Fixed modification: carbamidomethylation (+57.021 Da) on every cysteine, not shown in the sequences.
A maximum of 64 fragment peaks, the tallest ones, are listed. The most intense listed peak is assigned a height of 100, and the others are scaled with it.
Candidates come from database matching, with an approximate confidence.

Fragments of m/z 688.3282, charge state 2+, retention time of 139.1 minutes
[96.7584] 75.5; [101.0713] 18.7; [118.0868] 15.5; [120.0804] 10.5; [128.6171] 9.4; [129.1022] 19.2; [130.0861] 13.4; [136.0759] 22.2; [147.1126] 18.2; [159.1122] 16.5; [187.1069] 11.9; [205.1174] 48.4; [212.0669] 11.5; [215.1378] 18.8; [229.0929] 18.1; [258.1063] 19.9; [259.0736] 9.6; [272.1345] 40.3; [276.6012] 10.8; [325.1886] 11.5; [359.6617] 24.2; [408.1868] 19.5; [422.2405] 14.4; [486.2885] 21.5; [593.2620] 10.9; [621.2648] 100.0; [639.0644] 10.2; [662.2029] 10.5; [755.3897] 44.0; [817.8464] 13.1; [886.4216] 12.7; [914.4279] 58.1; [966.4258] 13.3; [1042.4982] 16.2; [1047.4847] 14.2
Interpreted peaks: 101.07 [imm(Q)]; 118.09 [y1]; 136.08 [imm(Y)]; 187.11 [y2-18]; 205.12 [y2]; 258.11 [int(QE)]; 272.13 [b2]; 325.19 [int(PVQ)]; 359.66 [b6^2]; 408.19 [b7^2]; 422.24 [int(PPVQ)]; 593.26 [a5]; 621.26 [b5]; 755.39 [y7]; 914.43 [b8]; 1042.50 [b9]; 1047.48 [y9]
Proposed peptide: RDGYEPPVQESV
Est. probability: 0.99
Formula: C59H90N16O22; Theoretical neutral mass: 1374.6416 Da; Precursor mass error: +0.2 ppm; Cleavages seen: 9 of 11

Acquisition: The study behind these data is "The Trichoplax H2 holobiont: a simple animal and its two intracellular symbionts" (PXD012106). Sampled organism(s): Trichoplax sp. H2. Metaproteomics of whole Trichoplax H2 animals hosting two intracellular bacterial symbionts. Pooled samples of 10 or 30 individuals were analysed to characterise symbiont physiology. No experimental contrast between conditions is designed. Proteolysis: trypsin. Recorded with HCD fragmentation (instrument: Q Exactive).